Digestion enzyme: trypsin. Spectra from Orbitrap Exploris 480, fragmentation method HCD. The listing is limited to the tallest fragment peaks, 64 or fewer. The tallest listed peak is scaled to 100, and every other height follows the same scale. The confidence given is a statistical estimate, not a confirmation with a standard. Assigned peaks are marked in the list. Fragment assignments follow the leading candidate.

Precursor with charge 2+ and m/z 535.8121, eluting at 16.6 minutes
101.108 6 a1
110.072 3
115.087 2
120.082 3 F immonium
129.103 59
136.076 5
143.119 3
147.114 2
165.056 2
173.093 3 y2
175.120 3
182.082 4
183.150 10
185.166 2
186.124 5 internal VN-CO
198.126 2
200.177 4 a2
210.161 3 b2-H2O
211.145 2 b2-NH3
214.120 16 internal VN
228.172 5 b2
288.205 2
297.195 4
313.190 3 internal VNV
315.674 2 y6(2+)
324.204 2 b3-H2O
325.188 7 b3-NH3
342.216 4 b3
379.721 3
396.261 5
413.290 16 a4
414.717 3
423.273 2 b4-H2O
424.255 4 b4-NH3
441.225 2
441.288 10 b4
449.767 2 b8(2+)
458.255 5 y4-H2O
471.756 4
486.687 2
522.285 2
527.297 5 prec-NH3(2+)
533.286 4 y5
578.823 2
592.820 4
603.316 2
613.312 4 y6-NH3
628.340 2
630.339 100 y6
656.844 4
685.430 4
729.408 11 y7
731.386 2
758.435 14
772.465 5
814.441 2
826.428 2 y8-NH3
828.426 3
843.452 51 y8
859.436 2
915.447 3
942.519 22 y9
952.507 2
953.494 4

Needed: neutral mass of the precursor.
1069.610 Da, obtained as 2 × (m/z − 1.00728).

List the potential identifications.
KVNVPGFRPG
Confidence: almost certain

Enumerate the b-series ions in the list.
b2, b3, b4 and b8.